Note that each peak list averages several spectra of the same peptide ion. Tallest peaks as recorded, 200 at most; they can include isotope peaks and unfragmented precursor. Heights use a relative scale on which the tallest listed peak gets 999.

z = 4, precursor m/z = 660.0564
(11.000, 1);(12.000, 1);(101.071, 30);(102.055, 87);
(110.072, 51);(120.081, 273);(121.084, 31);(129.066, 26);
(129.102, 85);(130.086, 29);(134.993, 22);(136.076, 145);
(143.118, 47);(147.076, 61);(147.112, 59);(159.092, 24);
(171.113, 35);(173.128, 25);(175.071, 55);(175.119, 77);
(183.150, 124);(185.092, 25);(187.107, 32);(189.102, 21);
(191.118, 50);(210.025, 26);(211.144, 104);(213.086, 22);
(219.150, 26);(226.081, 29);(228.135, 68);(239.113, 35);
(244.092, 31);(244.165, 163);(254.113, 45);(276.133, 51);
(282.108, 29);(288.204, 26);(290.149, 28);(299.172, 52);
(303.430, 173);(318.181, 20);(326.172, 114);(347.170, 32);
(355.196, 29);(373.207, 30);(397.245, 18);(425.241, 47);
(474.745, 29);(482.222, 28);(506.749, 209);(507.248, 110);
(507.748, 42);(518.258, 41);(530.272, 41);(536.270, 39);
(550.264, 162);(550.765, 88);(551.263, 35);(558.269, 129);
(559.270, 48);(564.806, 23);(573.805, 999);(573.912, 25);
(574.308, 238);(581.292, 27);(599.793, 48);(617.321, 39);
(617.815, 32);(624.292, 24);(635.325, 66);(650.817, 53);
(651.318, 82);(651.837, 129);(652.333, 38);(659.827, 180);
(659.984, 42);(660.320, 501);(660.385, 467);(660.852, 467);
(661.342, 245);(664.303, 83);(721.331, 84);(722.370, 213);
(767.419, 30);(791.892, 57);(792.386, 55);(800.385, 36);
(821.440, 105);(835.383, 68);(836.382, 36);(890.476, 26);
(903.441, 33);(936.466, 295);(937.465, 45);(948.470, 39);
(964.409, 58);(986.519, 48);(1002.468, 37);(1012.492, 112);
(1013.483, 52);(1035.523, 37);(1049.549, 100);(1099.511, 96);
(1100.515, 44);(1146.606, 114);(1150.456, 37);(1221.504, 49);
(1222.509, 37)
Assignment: HTYGVYNEEGAFAVSPDDM[+15.9949]IHIR
Probability: 0.99
Mods: oxidation on M19 | Molecular formula: C116H169N31O38S | Monoisotopic mass: 2636.1966 Da | Intensity explained: 29%
Ion assignments:
  120.081 immonium F
  506.749 y8 2+
  550.264 y9 2+
  136.076 immonium Y
  558.269 b5
  1012.492 y8
  507.248 y8 2+ M+1
  1099.511 y9
  550.765 y9 2+ M+1
  102.055 immonium E
  721.331 b6
  175.119 y1
  835.383 b7
  635.325 y11 2+
  964.409 b8
  1013.483 y8 M+1
  110.072 immonium H
  276.133 internal GAF
  1221.504 b11
  559.270 b5 M+1
  599.793 y10 2+
  1100.515 y9 M+1
  507.748 y8 2+ M+2
  518.258 y9-CH4SO 2+
  530.272 a5
  1035.523 y9-CH4SO
  1150.456 b10
  1222.509 b11 M+1
  800.385 y6
  836.382 b7 M+1
  551.263 y9 2+ M+2
  239.113 b2
  347.170 internal GAFA
  121.084 immonium F M+1
  355.196 internal AVSP
  474.745 y8-CH4SO 2+
  290.149 internal AFA
  288.204 y2
  318.181 internal FAV

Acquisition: Sample source (organism): Escherichia coli. The data were collected using HCD fragmentation.